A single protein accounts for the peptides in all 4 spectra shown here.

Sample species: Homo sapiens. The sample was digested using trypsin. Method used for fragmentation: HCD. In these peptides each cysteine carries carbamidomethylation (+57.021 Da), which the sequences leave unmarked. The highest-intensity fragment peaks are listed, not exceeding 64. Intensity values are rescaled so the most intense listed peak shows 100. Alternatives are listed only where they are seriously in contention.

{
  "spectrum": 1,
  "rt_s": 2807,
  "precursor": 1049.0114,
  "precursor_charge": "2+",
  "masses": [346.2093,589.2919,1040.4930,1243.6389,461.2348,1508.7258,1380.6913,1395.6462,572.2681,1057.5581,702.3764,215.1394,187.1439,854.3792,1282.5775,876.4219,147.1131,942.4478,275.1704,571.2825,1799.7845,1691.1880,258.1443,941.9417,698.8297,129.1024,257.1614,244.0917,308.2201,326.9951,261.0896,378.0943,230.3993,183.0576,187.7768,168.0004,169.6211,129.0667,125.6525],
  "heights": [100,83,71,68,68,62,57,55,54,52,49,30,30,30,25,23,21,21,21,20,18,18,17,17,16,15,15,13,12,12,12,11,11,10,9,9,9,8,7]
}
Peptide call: TLMENQHWNQLIQDAQK
Match confidence: confident, 99%
Not ruled out: none close
Interpreted peaks: 129.1024 = y1-H2O, 147.1131 = y1, 187.1439 = a2, 215.1394 = b2, 244.0917 = internal EN, 257.1614 = y2-H2O, 258.1443 = y2-NH3, 261.0896 = internal ME, 275.1704 = y2, 346.2093 = y3, 461.2348 = y4, 571.2825 = y5-H2O, 572.2681 = y5-NH3, 589.2919 = y5, 702.3764 = y6, 854.3792 = b7, 876.4219 = b14²⁺, 941.9417 = y15²⁺, 942.4478 = y15²⁺+i, 1040.4930 = precursor-NH3²⁺, 1057.5581 = y9, 1243.6389 = y10, 1282.5775 = b10, 1380.6913 = y11, 1395.6462 = b11, 1508.7258 = b12

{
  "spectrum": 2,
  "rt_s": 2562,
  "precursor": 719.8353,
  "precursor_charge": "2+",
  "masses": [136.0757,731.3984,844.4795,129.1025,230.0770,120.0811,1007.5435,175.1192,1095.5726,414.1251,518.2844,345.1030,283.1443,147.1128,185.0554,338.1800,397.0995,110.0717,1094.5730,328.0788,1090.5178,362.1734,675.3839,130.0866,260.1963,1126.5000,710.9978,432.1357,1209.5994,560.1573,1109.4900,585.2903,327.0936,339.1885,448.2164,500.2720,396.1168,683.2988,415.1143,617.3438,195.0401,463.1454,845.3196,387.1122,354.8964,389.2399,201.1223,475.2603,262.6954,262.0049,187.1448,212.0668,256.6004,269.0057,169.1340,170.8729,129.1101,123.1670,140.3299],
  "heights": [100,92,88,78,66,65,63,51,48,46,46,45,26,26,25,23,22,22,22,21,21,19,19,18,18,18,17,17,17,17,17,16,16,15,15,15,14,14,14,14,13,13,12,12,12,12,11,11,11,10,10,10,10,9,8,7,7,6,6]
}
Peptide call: DNDSYINVQ[Deamidated]EIK
Match confidence: confident, 98%
Not ruled out: none close
Interpreted peaks: 129.1025 = y1-H2O, 130.0866 = y1-NH3, 136.0757 = Y immonium, 147.1128 = y1, 212.0668 = b2-H2O, 230.0770 = b2, 260.1963 = y2, 327.0936 = b3-H2O, 328.0788 = b3-NH3, 345.1030 = b3, 389.2399 = y3, 414.1251 = b4-H2O, 415.1143 = b4-NH3, 432.1357 = b4, 500.2720 = y4-H2O, 518.2844 = y4, 617.3438 = y5, 731.3984 = y6, 844.4795 = y7, 1007.5435 = y8, 1094.5730 = y9, 1209.5994 = y10

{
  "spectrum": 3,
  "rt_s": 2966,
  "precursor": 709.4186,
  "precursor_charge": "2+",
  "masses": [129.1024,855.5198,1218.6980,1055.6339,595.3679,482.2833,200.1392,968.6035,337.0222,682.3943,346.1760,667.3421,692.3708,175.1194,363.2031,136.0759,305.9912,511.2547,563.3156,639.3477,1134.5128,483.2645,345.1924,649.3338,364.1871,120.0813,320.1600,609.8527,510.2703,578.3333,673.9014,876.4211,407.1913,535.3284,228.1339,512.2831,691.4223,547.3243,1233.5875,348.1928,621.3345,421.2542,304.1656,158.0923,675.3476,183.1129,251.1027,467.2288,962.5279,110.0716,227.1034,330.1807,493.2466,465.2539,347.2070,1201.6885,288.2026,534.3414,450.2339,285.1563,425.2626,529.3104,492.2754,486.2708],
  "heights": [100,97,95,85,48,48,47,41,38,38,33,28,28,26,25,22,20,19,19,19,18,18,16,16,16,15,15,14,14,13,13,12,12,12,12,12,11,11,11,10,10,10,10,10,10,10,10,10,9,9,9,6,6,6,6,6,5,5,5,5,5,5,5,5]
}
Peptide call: AKYSLFILGHLR
Match confidence: confident, 99%
Not ruled out: none close
Interpreted peaks: 110.0716 = H immonium, 120.0813 = F immonium, 136.0759 = Y immonium, 158.0923 = y1-NH3, 175.1194 = y1, 183.1129 = b2-NH3, 200.1392 = b2, 251.1027 = internal YS, 288.2026 = y2, 330.1807 = internal SLF-H2O, 345.1924 = b3-H2O, 346.1760 = b3-NH3, 348.1928 = internal SLF, 363.2031 = b3, 364.1871 = internal YSL, 421.2542 = internal ILGH, 425.2626 = y3, 450.2339 = b4, 465.2539 = y4-NH3, 482.2833 = y4, 511.2547 = internal YSLF, 563.3156 = b5, 595.3679 = y5, 609.8527 = y10²⁺, 673.9014 = y11²⁺, 691.4223 = y6-NH3, 692.3708 = b6-H2O, 855.5198 = y7, 968.6035 = y8, 1055.6339 = y9, 1218.6980 = y10

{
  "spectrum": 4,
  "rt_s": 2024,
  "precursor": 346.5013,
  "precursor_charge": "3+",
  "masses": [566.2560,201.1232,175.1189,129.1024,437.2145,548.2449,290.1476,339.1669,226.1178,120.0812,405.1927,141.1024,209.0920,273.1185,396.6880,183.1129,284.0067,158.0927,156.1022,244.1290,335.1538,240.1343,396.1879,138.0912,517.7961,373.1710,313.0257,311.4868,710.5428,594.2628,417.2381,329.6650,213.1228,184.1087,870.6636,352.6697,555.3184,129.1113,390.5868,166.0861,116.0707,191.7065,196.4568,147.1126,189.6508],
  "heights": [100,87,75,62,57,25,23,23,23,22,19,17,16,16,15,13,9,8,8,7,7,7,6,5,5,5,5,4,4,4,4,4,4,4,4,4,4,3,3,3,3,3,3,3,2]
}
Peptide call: DLDKEFDR
Match confidence: confident, 99%
Not ruled out: none close
Interpreted peaks: 120.0812 = F immonium, 158.0927 = y1-NH3, 175.1189 = y1, 201.1232 = a2, 244.1290 = internal DK, 273.1185 = y2-NH3, 290.1476 = y2, 339.1669 = y5-NH3²⁺, 373.1710 = internal DKE, 396.1879 = y6-H2O²⁺, 405.1927 = y6²⁺, 437.2145 = y3, 548.2449 = y4-H2O, 566.2560 = y4

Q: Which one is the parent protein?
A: Probable helicase senataxin (SETX, Q7Z333).